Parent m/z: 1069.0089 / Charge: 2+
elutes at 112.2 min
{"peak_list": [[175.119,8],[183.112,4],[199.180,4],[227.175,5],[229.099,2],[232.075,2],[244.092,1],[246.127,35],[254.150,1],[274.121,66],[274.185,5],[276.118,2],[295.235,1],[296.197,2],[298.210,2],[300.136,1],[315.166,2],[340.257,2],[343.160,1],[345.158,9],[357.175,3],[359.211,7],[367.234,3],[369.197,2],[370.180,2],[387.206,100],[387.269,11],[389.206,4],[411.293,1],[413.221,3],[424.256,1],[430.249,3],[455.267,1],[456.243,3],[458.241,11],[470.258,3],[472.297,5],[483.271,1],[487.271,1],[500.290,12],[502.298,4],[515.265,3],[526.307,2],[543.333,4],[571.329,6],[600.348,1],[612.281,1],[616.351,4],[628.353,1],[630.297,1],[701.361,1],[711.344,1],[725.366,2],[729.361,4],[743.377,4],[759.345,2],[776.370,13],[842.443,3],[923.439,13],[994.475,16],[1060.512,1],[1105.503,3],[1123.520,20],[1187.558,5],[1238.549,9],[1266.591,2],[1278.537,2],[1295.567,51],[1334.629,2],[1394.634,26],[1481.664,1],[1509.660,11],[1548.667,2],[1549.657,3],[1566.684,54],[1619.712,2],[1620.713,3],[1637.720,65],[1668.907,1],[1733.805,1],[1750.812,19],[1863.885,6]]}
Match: C[Carbamidomethyl]LLIAGDVGDEAFC[Carbamidomethyl]NDIVR
Confidence: 99%
Chemical formula: C90H145N25O31S2 | Theoretical neutral mass: 2135.9980 Da | Cleavages seen: 16 of 18 | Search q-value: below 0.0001 | Neutral mass: 2136.003 Da | Order not shown by the fragments: C1-L2, C14-N15
Fragment ions: 175.119 is y_1, 199.180 is int LL-CO, 227.175 is int LL, 244.092 is int AGD, 246.127 is a_2, 274.121 is b_2, 274.185 is y_2, 298.210 is int LIA, 340.257 is int LLI, 343.160 is int NDI, 357.175 is int IAGD, 359.211 is a_3, 369.197 is b_3-H2O, 387.206 is b_3, 387.269 is y_3, 411.293 is int LLIA, 472.297 is a_4, 500.290 is b_4, 502.298 is y_4, 543.333 is a_5, 571.329 is b_5, 628.353 is b_6, 725.366 is b_7-H2O, 743.377 is b_7, 759.345 is y_6-NH3, 776.370 is y_6, 842.443 is b_8, 923.439 is y_7, 994.475 is y_8, 1105.503 is y_9-H2O, 1123.520 is y_9, 1238.549 is y_10, 1278.537 is y_11-NH3, 1295.567 is y_11, 1394.634 is y_12, 1509.660 is y_13, 1548.667 is y_14-H2O, 1549.657 is y_14-NH3, 1566.684 is y_14, 1619.712 is y_15-H2O, 1637.720 is y_15, 1750.812 is y_16, 1863.885 is y_17

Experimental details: Material from Bacillus atrophaeus ATCC 9372 was analysed. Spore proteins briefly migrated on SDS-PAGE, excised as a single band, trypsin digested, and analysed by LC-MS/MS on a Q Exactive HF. Protease used: trypsin. Tandem mass spectra were obtained on Q Exactive HF.